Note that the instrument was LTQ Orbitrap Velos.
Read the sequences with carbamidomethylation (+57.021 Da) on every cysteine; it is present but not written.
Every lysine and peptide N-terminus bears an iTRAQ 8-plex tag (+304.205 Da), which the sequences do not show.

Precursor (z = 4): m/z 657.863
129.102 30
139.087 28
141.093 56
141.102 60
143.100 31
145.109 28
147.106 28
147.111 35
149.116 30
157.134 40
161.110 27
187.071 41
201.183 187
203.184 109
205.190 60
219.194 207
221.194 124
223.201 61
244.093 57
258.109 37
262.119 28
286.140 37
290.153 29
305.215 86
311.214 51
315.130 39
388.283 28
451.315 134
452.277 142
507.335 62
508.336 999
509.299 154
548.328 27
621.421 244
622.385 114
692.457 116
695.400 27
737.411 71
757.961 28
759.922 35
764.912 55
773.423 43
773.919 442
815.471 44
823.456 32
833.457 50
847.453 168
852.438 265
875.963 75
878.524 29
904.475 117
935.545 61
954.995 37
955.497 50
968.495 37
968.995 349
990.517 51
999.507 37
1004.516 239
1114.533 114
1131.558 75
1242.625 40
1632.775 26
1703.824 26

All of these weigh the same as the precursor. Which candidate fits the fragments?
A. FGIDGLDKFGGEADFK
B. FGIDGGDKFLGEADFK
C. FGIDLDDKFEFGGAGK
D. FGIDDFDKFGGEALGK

D, peptide FGIDDFDKFGGEALGK.

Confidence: very high, 99%
Assigned peaks:
451.315 y1
508.336 y2
621.421 y3
311.214 y3++
692.457 y4
878.524 y6
935.545 y7
757.961 y9++
815.471 y10++
452.277 b1
509.299 b2
622.385 b3
737.411 b4
852.438 b5
999.507 b6
1114.533 b7
773.919 b8++
847.453 b9++
875.963 b10++
904.475 b11++
968.995 b12++
1004.516 b13++
764.912 b8-H2O++
187.071 int GE
244.093 int GGE
258.109 int GEA
262.119 int FGG
286.140 int GID
315.130 int GGEA
548.328 int DK
695.400 int FDK
305.215 cleaved tag